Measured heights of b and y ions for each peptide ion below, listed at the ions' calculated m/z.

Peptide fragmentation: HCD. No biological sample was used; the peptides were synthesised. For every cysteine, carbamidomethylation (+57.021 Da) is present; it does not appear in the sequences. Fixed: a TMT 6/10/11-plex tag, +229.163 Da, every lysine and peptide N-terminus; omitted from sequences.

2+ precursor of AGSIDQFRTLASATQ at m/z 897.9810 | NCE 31
• 147.076=14 = y1
• 248.124=11 = y2
• 301.207=46 = b1
• 358.229=10 = b2
• 445.261=15 = b3
• 552.804=16 = b8++
• 558.345=13 = b4
• 603.327=9 = b9++
• 659.869=15 = b10++
• 673.372=100 = b5
• 695.388=21 = b11++
• 738.904=29 = b12++
• 774.423=56 = b13++
• 801.430=15 = b6
• 824.946=68 = b14++
• 847.463=10 = y8
• 948.499=8 = b7
• 1122.590=76 = y10
• 1237.617=14 = y11
• 1350.701=19 = y12
• 1494.755=18 = y14

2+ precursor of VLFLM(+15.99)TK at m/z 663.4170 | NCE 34
• 329.239=100 = b1
• 369.225=2 = y4++
• 376.276=36 = y1
• 442.323=72 = b2
• 477.323=30 = y2
• 589.391=56 = b3
• 624.359=15 = y3
• 702.475=39 = b4
• 737.443=14 = y4
• 849.511=5 = b5
• 884.511=19 = y5
• 950.558=3 = b6
• 997.595=23 = y6

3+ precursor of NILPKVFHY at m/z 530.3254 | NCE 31
• 182.081=2 = y1
• 319.140=19 = y2
• 344.213=2 = b1
• 457.297=13 = b2
• 466.208=4 = y3
• 510.297=2 = y6++
• 512.850=27 = b5++
• 562.384=48 = b6++
• 565.277=2 = y4
• 570.381=8 = b3
• 635.918=100 = b7++
• 704.447=6 = b8++
• 1019.588=4 = y6

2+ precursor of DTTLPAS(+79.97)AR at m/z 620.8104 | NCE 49
• 175.119=78 = y1
• 246.156=22 = y2
• 345.197=59 = b1
• 446.245=42 = b2
• 547.292=100 = b3
• 660.377=35 = b4
• 828.466=1 = b6

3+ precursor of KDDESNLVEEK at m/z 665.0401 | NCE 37
• 294.218=3 = b1++
• 351.731=24 = b2++
• 376.276=26 = y1
• 409.245=60 = b3++
• 473.766=16 = b4++
• 505.318=28 = y2
• 517.282=16 = b5++
• 574.303=100 = b6++
• 587.428=2 = b1
• 630.845=51 = b7++
• 634.361=55 = y3
• 680.380=18 = b8++
• 702.455=3 = b2
• 733.429=33 = y4
• 744.901=10 = b9++
• 809.422=3 = b10++
• 817.482=6 = b3
• 846.513=8 = y5
• 946.525=2 = b4
• 960.556=3 = y6
• 1033.557=2 = b5
• 1047.588=4 = y7
• 1147.599=8 = b6
• 1176.631=5 = y8
• 1260.684=4 = b7
• 1291.658=2 = y9
• 1359.752=2 = b8
• 1488.795=1 = b9

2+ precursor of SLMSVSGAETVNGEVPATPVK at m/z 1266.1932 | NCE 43
• 317.202=57 = b1
• 376.276=76 = y1
• 430.286=60 = b2
• 475.344=10 = y2
• 561.327=58 = b3
• 572.397=100 = y3
• 648.359=68 = b4
• 673.445=20 = y4
• 744.482=4 = y5
• 747.427=28 = b5
• 834.459=20 = b6
• 841.534=31 = y6
• 891.481=18 = b7
• 940.603=3 = y7
• 962.518=17 = b8
• 1091.560=15 = b9
• 1192.608=9 = b10
• 1291.677=2 = b11
• 1405.719=2 = b12
• 1462.741=2 = b13
• 1591.783=2 = b14

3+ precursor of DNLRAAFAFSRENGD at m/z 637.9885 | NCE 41
• 134.045=28 = y1
• 191.066=25 = y2
• 305.109=6 = y3
• 345.197=59 = b1
• 364.716=62 = b4++
• 400.235=7 = b5++
• 434.152=3 = y4
• 435.753=18 = b6++
• 459.240=100 = b2
• 509.288=47 = b7++
• 544.806=88 = b8++
• 572.324=50 = b3
• 590.253=8 = y5
• 618.340=50 = b9++
• 661.856=27 = b10++
• 677.285=27 = y6
• 727.363=11 = y13++
• 739.907=3 = b11++
• 784.384=36 = y14++
• 824.353=37 = y7
• 895.390=47 = y8
• 1042.459=28 = y9
• 1088.605=5 = b8
• 1113.496=22 = y10
• 1184.533=29 = y11
• 1322.705=3 = b10

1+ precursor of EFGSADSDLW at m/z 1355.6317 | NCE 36
• 359.213=78 = b1
• 506.281=32 = b2
• 563.303=31 = b3
• 650.335=33 = b4
• 721.372=13 = b5
• 836.399=73 = b6
• 923.431=8 = b7
• 1038.458=100 = b8
• 1151.542=11 = b9

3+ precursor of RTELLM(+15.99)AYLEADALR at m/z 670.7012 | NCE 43
• 175.119=86 = y1
• 193.639=4 = b1++
• 244.163=4 = b2++
• 288.203=8 = y2
• 308.684=80 = b3++
• 359.240=100 = y3
• 365.226=38 = b4++
• 386.271=6 = b1
• 421.768=46 = b5++
• 474.267=12 = y4
• 487.319=1 = b2
• 495.286=40 = b6++
• 530.805=15 = b7++
• 545.304=38 = y5
• 612.336=8 = b8++
• 616.362=17 = b3
• 668.878=3 = b9++
• 674.347=36 = y6
• 729.446=13 = b4
• 733.400=3 = b10++
• 787.431=33 = y7
• 842.530=10 = b5
• 950.494=13 = y8
• 989.565=1 = b6
• 1021.531=11 = y9
• 1060.602=3 = b7